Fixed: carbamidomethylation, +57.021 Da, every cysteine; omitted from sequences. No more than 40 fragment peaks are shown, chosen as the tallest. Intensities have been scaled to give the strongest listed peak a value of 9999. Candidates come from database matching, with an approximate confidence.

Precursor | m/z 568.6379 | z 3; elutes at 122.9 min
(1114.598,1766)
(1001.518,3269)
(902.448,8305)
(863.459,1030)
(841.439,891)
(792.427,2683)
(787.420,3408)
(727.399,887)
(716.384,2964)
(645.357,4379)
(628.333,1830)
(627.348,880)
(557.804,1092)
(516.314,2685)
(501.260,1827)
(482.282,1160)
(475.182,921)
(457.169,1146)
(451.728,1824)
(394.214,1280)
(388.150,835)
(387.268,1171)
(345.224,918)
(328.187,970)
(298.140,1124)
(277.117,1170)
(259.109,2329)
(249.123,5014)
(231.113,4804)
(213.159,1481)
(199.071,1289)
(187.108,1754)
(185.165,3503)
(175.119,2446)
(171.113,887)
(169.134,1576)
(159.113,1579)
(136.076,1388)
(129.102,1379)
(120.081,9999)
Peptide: GKIEEAVNAFEELVR - very strong
PTMs: none; Chemical formula: C75H122N20O25; Monoisotopic mass: 1702.8890 Da; Precursor mass error: +1.7 ppm; Explained intensity: 32%; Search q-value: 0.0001; Organism: Mus musculus; Precursor neutral mass: 1702.892 Da
Explained peaks:
(1114.598,1766) <n/a>
(1001.518,3269) <n/a>
(902.448,8305) <n/a>
(863.459,1030) <y7>
(841.439,891) <b8>
(792.427,2683) <y6>
(787.420,3408) <n/a>
(727.399,887) <b7>
(716.384,2964) <n/a>
(645.357,4379) <y5>
(628.333,1830) <b6>
(627.348,880) <y5-18>
(557.804,1092) <n/a>
(516.314,2685) <y4>
(501.260,1827) <n/a>
(482.282,1160) <n/a>
(475.182,921) <n/a>
(457.169,1146) <n/a>
(451.728,1824) <n/a>
(394.214,1280) <n/a>
(388.150,835) <n/a>
(387.268,1171) <y3>
(345.224,918) <n/a>
(328.187,970) <n/a>
(298.140,1124) <n/a>
(277.117,1170) <n/a>
(259.109,2329) <n/a>
(249.123,5014) <n/a>
(231.113,4804) <n/a>
(213.159,1481) <n/a>
(199.071,1289) <n/a>
(187.108,1754) <n/a>
(185.165,3503) <n/a>
(175.119,2446) <y1>
(171.113,887) <n/a>
(169.134,1576) <n/a>
(159.113,1579) <n/a>
(136.076,1388) <n/a>
(129.102,1379) <n/a>
(120.081,9999) <F immonium>
Looks chimeric with: EFESVLVDAFSHVAR (3+, m/z 569.29): 277.117 b2, 345.224 y3, 482.282 y4, 716.384 y6, 787.420 y7, 902.448 y8, 1001.518 y9, 1114.598 y10

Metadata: This sample is of Mus musculus origin. Proteolytic enzyme: trypsin. The spectra come from Orbitrap Exploris 480, and fragmentation was by HCD.